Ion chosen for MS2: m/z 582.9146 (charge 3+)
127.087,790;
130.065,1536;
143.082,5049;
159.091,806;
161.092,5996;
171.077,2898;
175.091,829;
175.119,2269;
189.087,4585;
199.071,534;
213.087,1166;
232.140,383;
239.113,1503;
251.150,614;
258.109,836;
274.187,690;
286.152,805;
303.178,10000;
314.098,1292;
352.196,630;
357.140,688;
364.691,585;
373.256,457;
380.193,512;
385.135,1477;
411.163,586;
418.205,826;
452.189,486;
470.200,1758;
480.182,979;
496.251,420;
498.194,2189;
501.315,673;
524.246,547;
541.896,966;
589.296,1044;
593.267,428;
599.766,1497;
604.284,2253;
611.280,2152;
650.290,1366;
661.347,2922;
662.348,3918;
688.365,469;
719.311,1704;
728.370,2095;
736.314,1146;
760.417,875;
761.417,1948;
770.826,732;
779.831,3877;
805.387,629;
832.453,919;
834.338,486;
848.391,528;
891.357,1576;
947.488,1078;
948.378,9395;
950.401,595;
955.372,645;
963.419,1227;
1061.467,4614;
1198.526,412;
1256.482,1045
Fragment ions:
y1+ 175.119
y2+ 303.178
y3+ 418.205
y4+ 604.284
y5+ 719.311
y6+ 834.338
y7+ 891.357
y8+ 948.378
y9+ 1061.467
y10+ 1198.526
y10++ 599.766
y11++ 650.290
y13++ 736.314
y14++ 779.831
b2+ 189.087
y2-NH3+ 286.152
y14-H2O++ 770.826
b2-H2O+ 171.077
b3-H2O+ 258.109
a2+ 161.092
int TH 239.113
int HL 251.150
int THL 352.196
int GDTH 411.163
W immonium 159.091
Match: STSGDTHLGGDDWDQR - 0.99
PTMs: none
Chemical formula: C70H103N23O30
Theoretical neutral mass: 1745.7241 Da
Bond coverage: 13 of 15
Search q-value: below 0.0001
Precursor neutral mass: 1745.722 Da
Residues the ladder does not order: S1-T2, G4-D5
Likely interfering peptide: ESDAVC(cam)QVVR [z=2] - y2+ 274.187, y3+ 373.256, y4+ 501.315, y5+ 661.347, y6+ 760.417

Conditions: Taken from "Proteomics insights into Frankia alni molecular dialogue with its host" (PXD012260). Sample source (organism): Frankia alni ACN14a. Recorded for this sample: strain: ACN14a. The proteins underwent trypsin digestion. The mass spectrometer used for acquisition was Q Exactive.